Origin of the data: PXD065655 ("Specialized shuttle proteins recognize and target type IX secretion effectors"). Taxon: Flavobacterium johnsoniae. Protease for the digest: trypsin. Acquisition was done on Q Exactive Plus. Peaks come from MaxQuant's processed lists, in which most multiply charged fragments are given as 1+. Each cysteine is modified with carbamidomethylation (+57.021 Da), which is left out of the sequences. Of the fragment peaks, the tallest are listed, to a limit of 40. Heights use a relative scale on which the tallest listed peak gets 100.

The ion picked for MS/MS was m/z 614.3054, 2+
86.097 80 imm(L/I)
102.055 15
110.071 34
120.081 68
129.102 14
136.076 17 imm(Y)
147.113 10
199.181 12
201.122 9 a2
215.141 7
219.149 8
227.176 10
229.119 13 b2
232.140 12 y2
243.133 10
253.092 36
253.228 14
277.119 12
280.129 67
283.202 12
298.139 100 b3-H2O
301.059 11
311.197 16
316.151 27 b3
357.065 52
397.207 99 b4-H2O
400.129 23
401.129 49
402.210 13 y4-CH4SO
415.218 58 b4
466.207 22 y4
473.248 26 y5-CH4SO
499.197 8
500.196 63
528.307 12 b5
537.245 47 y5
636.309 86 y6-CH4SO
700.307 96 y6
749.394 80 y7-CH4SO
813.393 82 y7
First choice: [Formyl]-LSSVLYASM[Oxidation]GR
Reliability: 85%
Alternatives: LS[Formyl]SVLYASM[Oxidation]GR, probability 5%
Localization is not certain.
Theoretical neutral mass: 1226.5965 Da
Bonds covered: 7 of 10
Precursor neutral mass: 1226.596 Da
Order taken from the database: L1-S2, S8-M9, G10-R11